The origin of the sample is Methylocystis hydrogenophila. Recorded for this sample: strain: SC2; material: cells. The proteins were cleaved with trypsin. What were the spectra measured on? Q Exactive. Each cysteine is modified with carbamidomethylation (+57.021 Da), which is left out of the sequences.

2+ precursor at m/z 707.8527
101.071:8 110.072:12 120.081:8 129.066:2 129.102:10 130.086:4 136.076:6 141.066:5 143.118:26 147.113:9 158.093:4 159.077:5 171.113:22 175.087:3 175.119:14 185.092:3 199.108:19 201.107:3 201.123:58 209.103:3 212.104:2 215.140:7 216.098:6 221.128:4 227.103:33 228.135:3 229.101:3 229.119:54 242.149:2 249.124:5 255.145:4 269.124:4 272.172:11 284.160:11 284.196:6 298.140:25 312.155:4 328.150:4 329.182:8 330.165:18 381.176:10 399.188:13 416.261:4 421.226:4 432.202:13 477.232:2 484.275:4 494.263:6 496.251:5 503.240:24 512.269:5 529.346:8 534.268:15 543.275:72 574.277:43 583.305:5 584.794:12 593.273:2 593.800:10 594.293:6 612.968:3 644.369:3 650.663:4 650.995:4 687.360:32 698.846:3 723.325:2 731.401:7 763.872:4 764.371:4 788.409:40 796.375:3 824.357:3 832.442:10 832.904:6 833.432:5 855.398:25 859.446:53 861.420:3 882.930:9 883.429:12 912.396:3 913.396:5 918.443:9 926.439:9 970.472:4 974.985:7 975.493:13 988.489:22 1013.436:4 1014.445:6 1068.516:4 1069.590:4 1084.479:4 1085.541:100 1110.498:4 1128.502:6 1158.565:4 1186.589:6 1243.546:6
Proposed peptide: DLTPEATLAACPR [confident]
Monoisotopic mass: 1413.6922 Da
Share of listed intensity explained: 65%
Bond coverage: 11 of 12
Observed mass: 1413.691 Da
Residues the ladder does not order: D1-L2
Explained peaks: 175.119: y1; 272.172: y2; 432.202: y3; 503.240: y4; 574.277: y5; 687.360: y6; 788.409: y7; 859.446: y8; 988.489: y9; 1085.541: y10; 543.275: y10^2+; 1186.589: y11; 593.800: y11^2+; 229.119: b2; 330.165: b3; 158.093: y1-NH3; 255.145: y2-NH3; 421.226: y8-H2O^2+; 970.472: y9-H2O; 1068.516: y10-NH3; 534.268: y10-H2O^2+; 584.794: y11-H2O^2+; 312.155: b3-H2O; 201.123: a2; 698.846: precursor-H2O^2+; 171.113: int. TP-CO; 199.108: int. TP; 215.140: int. LT; 227.103: int. PE; 298.140: int. PEA; 328.150: int. TPE; 399.188: int. TPEA; 512.269: int. PEATL; 583.305: int. PEATLA